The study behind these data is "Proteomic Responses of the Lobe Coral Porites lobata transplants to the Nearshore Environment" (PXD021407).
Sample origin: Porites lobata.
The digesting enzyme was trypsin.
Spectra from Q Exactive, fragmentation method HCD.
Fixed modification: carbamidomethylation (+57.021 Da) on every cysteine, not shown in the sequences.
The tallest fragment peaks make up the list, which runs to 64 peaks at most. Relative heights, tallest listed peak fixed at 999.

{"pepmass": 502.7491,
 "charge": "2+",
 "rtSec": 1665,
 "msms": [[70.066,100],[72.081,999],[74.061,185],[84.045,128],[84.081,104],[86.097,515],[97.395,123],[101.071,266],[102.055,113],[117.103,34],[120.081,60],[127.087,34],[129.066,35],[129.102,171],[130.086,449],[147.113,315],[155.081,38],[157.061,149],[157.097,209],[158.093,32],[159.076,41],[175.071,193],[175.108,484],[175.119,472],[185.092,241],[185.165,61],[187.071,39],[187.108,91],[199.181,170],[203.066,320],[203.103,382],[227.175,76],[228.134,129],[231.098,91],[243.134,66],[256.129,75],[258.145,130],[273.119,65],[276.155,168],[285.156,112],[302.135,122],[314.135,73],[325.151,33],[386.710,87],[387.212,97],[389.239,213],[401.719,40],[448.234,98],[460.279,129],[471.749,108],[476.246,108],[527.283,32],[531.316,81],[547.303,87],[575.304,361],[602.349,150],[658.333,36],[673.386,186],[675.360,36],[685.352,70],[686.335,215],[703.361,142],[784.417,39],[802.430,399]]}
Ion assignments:
m/z 147.113: y1
m/z 276.155: y2
m/z 389.239: y3
m/z 575.304: y5
m/z 703.361: y6
m/z 802.430: y7
m/z 401.719: y7²⁺
m/z 203.066: b2
m/z 302.135: b3
m/z 129.102: y1-H2O
m/z 130.086: y1-NH3
m/z 258.145: y2-H2O
m/z 685.352: y6-H2O
m/z 686.335: y6-NH3
m/z 784.417: y7-H2O
m/z 175.071: a2
m/z 159.076: int GE-CO
m/z 187.071: int GE
m/z 228.134: int VQ
m/z 243.134: int EL
m/z 285.156: int VQG
m/z 72.081: Imm-V
m/z 84.045: Imm-E-H2O
m/z 84.081: Imm-K-NH3
m/z 86.097: Imm-L/I
m/z 101.071: Imm-Q
m/z 102.055: Imm-E
Top hit: SDVQGELEK, probability 99%
PTMs: none
Molecular formula: C41H69N11O18
Calculated monoisotopic mass: 1003.4822 Da
Precursor mass error: +1.4 ppm
Protein: Uncharacterized protein (PLOB_00034785, A0ABN8P1V8)
Species: Porites lobata
Residues the ladder does not order: S1-D2, G5-E6
Apparently also in the isolation window: TTEAAAALEK [z=2] - b2 203.103, y4 460.279, y5 531.316, y6 602.349, y7 673.386